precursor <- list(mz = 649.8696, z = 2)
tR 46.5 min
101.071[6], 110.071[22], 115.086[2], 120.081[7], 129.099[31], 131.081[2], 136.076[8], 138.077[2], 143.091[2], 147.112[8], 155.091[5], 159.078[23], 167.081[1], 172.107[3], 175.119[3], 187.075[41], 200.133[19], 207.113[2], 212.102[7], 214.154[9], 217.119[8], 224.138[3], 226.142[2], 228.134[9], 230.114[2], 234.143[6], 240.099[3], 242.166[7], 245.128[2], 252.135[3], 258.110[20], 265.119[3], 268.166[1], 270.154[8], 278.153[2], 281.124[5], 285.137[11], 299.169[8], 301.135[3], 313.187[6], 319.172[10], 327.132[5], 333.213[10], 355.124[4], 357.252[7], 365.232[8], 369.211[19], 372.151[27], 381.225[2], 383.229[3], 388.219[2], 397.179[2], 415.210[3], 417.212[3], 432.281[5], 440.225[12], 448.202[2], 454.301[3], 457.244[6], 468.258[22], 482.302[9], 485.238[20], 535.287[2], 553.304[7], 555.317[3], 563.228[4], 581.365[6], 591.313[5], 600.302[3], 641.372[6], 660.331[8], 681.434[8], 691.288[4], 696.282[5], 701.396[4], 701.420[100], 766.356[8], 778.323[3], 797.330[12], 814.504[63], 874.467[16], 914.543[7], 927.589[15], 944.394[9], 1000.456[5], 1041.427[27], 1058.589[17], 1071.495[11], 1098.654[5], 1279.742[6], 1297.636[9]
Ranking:
* DAANILPTAVVSK	firm
Chemical formula: C57H99N15O19 | Calculated monoisotopic mass: 1297.7242 Da | Intensity explained: 46% | Precursor neutral mass: 1297.725 Da | Order not shown by the fragments: D1-A2, P7-A9
Assignments:
y1 147.11
a2 159.08
b2 187.08
y2-NH3 217.12
internal NI 228.13
a3 230.11
y2 234.14
b3-H2O 240.10
b3 258.11
internal ANI 299.17
y3 333.21
b4-NH3 355.12
internal PTAV 369.21
b4 372.15
internal LPTA 383.23
y4 432.28
a5 457.24
b5 485.24
internal PTAVVS 555.32
y7 701.42
y8 814.50
y9 927.59

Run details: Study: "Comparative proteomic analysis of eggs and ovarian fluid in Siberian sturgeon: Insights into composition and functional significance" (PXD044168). Organism of origin: Acipenser baerii. Protein digestion was performed with trypsin. Data were collected on Orbitrap Exploris 480.